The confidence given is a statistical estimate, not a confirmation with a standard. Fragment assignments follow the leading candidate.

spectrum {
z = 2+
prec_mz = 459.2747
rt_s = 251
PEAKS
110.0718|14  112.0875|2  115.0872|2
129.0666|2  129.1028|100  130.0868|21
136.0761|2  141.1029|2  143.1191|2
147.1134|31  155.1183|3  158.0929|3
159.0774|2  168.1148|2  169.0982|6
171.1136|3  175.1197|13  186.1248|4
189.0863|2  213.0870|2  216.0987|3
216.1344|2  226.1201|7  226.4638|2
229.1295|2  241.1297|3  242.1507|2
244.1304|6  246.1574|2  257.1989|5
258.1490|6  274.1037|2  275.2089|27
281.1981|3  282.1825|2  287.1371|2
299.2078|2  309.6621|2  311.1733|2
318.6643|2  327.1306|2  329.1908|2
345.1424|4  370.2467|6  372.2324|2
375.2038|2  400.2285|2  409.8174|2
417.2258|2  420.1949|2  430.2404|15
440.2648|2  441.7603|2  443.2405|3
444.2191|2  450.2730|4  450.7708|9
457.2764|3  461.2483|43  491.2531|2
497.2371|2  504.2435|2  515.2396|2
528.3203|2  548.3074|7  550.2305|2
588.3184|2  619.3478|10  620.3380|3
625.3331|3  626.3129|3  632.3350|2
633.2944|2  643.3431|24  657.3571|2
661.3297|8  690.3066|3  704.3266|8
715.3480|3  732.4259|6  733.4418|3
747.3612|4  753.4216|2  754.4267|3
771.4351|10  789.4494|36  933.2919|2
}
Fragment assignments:
- 129.1028: y(1)-H2O
- 130.0868: y(1)-NH3
- 147.1134: y(1)
- 168.1148: b(2)-H2O
- 169.0982: b(2)-NH3
- 186.1248: b(2)
- 242.1507: internal GLA
- 257.1989: y(2)-H2O
- 274.1037: internal SAD
- 275.2089: y(2)
- 281.1981: b(3)-H2O
- 282.1825: b(3)-NH3
- 299.2078: b(3)
- 345.1424: internal ASAD
- 370.2467: b(4)
- 450.2730: prec-H2O²⁺
- 457.2764: b(5)
- 528.3203: b(6)
- 548.3074: y(5)
- 619.3478: y(6)
- 625.3331: b(7)-H2O
- 626.3129: b(7)-NH3
- 643.3431: b(7)
- 732.4259: y(7)
- 753.4216: b(8)-H2O
- 771.4351: b(8)
- 789.4494: y(8)
Best hit: KGLASADKK (confidence 0.99)
PTMs: none | Molecular formula: C39H72N12O13 | Precursor mass error: +0.7 ppm | Intensity explained: 58% | Bonds covered: 8 of 8 | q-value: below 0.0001 | Observed mass: 916.535 Da

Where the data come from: The proteins underwent trypsin digestion. Acquired with HCD fragmentation.